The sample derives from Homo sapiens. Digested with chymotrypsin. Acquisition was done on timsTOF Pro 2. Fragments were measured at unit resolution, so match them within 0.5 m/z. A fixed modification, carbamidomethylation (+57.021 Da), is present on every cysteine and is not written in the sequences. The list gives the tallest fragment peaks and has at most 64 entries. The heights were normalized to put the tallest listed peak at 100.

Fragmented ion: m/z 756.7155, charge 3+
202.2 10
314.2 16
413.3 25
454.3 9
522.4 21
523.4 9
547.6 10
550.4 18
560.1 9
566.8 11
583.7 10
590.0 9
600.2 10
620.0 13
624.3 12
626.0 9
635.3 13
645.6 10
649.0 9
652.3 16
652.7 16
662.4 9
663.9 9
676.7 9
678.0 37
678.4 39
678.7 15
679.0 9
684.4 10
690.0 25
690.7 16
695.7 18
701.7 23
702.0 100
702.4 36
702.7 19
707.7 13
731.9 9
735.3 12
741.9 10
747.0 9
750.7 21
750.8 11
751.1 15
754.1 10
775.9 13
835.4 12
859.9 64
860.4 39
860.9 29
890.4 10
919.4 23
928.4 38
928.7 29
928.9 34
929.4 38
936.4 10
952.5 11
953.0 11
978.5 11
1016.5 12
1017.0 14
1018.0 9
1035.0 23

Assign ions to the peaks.
835.4 = y7, 690.0 = y12++, 754.1 = y13++ +K, 859.9 = y15++ +PD, 928.4 = y16++ +H, 314.2 = b3 +SIL, 413.3 = b4 +V, 550.4 = b5 +H, 890.4 = b8 +PDK, 566.8 = b10++ +NQ, 952.5 = b17++, 1016.5 = b18++ +K, 678.4 = b18+++, 702.0 = b19+++ +A, 702.4 = y6-H2O, 751.1 = prec-H2O+++

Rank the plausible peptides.
SILVHPDKNQDDADRAQKAF
Reliability: 99%